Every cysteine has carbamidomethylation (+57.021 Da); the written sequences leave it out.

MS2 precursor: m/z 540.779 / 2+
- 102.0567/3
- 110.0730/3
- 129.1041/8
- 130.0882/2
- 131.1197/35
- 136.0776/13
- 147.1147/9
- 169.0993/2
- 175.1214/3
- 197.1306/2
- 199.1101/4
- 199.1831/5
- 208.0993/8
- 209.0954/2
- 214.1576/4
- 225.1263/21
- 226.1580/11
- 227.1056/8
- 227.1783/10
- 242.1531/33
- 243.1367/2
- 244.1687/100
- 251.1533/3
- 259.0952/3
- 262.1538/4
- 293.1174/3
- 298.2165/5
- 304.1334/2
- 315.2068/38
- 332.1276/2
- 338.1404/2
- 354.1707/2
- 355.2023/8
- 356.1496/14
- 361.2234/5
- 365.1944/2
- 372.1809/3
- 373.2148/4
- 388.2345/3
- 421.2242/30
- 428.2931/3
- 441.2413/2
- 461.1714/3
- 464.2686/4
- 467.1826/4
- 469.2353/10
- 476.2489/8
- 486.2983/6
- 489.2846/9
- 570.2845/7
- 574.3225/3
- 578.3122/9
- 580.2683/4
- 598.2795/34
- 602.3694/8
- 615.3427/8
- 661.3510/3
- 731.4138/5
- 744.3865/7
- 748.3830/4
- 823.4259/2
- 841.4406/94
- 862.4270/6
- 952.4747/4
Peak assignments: 175.1214 is y1, 262.1538 is y2, 361.2234 is y3, 489.2846 is y4, 602.3694 is y5, 731.4138 is y6, 476.2489 is y8^2, 332.1276 is b3-18, 461.1714 is b4-18, 102.0567 is a1, 136.0776 is immonium Y
Likeliest peptide: EGYELQVSR (probable, 90%)
Modified residues: none | Calculated mass: 1079.5247 Da | Backbone bonds with an ion: 7 of 8 | Observed mass: 1079.543 Da | Order not fixed by the main ion series: G2-Y3

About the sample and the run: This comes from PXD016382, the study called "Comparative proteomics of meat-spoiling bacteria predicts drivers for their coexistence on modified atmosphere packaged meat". The sample: material: bacterial cells; medium: meat simulation medium; time: exponential growth phase. The digestion used trypsin. The instrument in this experiment was Q Exactive HF-X; ions were fragmented by HCD.